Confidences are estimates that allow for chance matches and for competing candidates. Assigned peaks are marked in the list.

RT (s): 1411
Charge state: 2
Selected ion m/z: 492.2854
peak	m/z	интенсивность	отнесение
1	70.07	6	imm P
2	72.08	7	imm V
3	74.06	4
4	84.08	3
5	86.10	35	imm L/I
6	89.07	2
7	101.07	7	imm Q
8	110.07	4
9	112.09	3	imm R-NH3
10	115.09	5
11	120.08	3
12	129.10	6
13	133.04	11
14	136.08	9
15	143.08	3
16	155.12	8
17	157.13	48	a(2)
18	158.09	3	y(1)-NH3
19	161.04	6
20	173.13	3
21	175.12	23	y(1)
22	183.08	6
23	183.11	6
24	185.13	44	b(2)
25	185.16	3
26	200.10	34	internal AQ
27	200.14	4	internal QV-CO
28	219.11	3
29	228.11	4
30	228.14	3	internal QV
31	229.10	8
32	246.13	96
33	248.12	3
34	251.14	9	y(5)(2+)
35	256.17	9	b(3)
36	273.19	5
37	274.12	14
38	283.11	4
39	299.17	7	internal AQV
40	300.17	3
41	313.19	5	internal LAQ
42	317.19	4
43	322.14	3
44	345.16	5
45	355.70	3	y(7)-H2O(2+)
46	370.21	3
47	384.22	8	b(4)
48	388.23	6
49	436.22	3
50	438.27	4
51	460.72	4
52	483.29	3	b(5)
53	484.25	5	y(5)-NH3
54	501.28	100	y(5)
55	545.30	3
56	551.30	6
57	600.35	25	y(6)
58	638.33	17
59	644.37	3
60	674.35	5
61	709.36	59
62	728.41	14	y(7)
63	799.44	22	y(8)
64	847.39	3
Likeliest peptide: ALAQVPASAR
ID confidence: 99%
Modified residues: none | Formula: C42H74N14O13 | Monoisotopic mass: 982.5560 Da | Error: +0.3 ppm | Intensity explained: 55% | Bonds covered: 5 of 9 | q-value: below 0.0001 | Source protein: Fatty acyl coA reductase (FRAAL3759, Q0RJB0) | Residues: 436-445
Likely co-fragmented peptide: C(cam)IASYAAAR, 2+, precursor 491.74. Ions: 274.12 is b(2), 317.19 is y(3), 345.16 is b(3), 388.23 is y(4), 551.30 is y(5), 638.33 is y(6), 709.36 is y(7)

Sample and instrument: Origin (species): Frankia alni ACN14a. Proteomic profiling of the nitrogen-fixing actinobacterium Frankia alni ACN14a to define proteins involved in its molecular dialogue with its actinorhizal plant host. The sample: strain: ACN14a. The peptides come from proteins digested with trypsin. Instrument: Q Exactive.